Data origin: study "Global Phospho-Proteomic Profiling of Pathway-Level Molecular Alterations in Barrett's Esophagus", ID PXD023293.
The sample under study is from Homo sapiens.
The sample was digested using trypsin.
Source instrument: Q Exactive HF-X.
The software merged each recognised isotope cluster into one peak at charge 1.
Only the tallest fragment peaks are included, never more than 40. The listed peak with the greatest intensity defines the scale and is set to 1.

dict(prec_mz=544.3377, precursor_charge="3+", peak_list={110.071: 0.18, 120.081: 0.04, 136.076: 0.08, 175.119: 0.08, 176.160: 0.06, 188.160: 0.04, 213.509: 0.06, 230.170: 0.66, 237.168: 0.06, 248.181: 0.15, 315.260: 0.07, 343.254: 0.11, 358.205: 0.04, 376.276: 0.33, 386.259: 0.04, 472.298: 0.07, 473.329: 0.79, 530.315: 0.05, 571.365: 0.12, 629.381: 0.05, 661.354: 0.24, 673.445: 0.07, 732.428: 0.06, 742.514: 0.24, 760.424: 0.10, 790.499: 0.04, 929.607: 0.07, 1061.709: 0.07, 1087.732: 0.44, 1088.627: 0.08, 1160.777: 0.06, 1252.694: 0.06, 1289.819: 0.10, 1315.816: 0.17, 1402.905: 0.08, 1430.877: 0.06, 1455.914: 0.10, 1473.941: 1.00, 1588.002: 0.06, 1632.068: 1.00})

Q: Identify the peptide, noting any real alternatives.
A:
#1 MK[TMT6plex]GDVVVSLPK[TMT6plex] | very strong, 99%

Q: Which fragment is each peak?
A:
mz,ion
230.170,cleaved tag
237.168,y2(2+)
376.276,y1
473.329,y2
530.315,K[TMT6plex]GD internal
629.381,K[TMT6plex]GDV internal
661.354,b4
673.445,y4
732.428,a5
760.424,b5

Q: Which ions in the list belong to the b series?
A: b4 and b5.

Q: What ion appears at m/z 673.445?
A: The peak at m/z 673.445 comes from y4, that is, the last 4 residues (SLPK), charge 1+.